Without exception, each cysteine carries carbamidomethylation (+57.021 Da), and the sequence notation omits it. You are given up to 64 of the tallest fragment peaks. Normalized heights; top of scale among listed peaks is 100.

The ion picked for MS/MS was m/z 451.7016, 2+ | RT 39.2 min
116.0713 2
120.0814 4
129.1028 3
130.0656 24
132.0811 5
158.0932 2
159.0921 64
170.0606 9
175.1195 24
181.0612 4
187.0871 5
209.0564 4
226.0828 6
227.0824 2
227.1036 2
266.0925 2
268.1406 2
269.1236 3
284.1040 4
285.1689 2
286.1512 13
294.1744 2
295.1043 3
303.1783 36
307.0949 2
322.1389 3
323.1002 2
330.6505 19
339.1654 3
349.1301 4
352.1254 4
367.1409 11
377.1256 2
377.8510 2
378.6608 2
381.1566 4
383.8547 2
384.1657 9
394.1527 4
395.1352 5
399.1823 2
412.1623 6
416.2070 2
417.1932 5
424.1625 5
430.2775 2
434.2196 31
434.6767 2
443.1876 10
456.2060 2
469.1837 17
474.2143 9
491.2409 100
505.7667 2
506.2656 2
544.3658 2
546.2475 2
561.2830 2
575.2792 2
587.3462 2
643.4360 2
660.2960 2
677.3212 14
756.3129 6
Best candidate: [Gln->pyro-Glu]-QNWGMQR
Est. probability: 0.99
Modifications: cyclisation to pyroglutamate on the N-terminus
Molecular formula: C38H55N13O11S
From protein: Bifunctional 3'-phosphoadenosine 5'-phosphosulfate synthase 1 (PAPSS1, O43252)
Species: Homo sapiens
Order not fixed by the main ion series: Q1-N2
What each peak is: {"y1": 175.1195, "y2": 303.1783, "y3": 434.2196, "y4": 491.2409, "y5": 677.3212, "y5(2+)": 339.1654, "b2": 226.0828, "b3": 412.1623, "b4": 469.1837, "y1-17": 158.0932, "y2-18": 285.1689, "y2-17": 286.1512, "y3-18": 416.2070, "y3-17": 417.1932, "y4-17": 474.2143, "y5-17": 660.2960, "y5-17(2+)": 330.6505, "b2-17": 209.0564, "b3-18": 394.1527, "b3-17": 395.1352, "a3": 384.1657, "parent-17(2+)": 443.1876, "immonium W": 159.0921}

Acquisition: Taxonomy: Homo sapiens. Fragmentation = HCD.